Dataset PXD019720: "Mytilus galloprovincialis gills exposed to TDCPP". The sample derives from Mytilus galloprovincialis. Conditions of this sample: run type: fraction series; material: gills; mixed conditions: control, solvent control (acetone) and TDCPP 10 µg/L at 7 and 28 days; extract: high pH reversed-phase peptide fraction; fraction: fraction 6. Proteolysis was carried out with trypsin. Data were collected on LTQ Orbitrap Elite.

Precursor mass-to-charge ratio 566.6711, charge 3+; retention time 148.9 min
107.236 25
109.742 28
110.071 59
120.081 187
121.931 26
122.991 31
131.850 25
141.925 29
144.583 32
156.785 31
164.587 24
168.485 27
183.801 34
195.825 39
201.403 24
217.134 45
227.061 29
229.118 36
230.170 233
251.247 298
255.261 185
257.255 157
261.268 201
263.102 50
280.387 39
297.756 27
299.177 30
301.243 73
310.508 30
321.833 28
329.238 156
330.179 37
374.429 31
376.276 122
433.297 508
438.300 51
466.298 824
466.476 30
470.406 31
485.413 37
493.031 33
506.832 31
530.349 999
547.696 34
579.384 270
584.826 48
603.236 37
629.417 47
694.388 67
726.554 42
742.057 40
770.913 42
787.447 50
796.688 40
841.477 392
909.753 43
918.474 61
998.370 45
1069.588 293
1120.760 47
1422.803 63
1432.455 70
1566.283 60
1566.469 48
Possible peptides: {"[TMT6plex]-VHLFDIDVPGK[TMT6plex]": "99%"}
PTMs: a TMT 6/10/11-plex tag on the N-terminus and a TMT 6/10/11-plex tag on K11; Molecular formula: C74[13C]8H130N16[15N]2O20; Precursor error: -0.2 ppm; Cleavages seen: 8 of 10; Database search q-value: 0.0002; Source protein: omega-amidase (MGAL_10B002914, A0A8B6EJM8); Protein positions: 112-122; Neutral mass: 1696.991 Da; Residues the ladder does not order: F4-D5, I6-D7
Annotation:
  110.071 imm. H
  120.081 imm. F
  229.118 int DI
  230.170 tag ion
  263.102 int FD
  301.243 a1
  329.238 b1
  376.276 y1
  433.297 y2
  438.300 a2
  466.298 b2
  530.349 y3
  579.384 b3
  584.826 b8++
  629.417 y4
  841.477 b5
  1069.588 b7